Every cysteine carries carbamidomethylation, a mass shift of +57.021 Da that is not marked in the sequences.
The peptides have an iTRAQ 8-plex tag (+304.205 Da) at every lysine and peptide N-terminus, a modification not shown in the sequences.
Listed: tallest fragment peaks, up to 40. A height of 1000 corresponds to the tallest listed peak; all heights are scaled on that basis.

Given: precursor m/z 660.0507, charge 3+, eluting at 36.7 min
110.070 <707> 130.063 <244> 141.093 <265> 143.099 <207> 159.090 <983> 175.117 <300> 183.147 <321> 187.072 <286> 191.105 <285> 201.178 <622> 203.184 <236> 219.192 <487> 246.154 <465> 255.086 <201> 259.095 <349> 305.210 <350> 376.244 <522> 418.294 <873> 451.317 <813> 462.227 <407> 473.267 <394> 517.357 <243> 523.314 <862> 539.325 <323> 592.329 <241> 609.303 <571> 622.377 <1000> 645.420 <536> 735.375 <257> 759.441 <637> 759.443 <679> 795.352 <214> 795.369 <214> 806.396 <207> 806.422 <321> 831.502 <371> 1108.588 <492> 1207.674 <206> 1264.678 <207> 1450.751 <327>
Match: LVQWPIEEVEK [high, 99%]
Modified residues: only the fixed ones
Molecular formula: C78[13C]14H148N20[15N]2O25
Theoretical neutral mass: 1977.1396 Da
Explained intensity: 24%
Cleavages seen: 5 of 10
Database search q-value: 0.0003
Residues whose order the peaks leave open: P5-E10
Labelled peaks: {"159.090": "immonium W", "305.210": "cleaved tag", "418.294": "b1", "451.317": "y1", "517.357": "b2", "645.420": "b3", "831.502": "b4"}
Apparently also in the isolation window: AFVHWYVGEGMEEGEFSEAR, 4+, precursor 659.31. Ions: y1 175.117, y2 246.154, y4 462.227, b2 523.314, b4 759.441, b6 1108.588, b8 1264.678

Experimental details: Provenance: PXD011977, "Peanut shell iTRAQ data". The origin of the sample is Arachis hypogaea. Conditions of this sample: run type: fraction series; material: shell; extract: high-pH reversed-phase peptide fraction; itraq channels: mixed treatment conditions. Digestion protease: trypsin. Which instrument? TripleTOF 5600.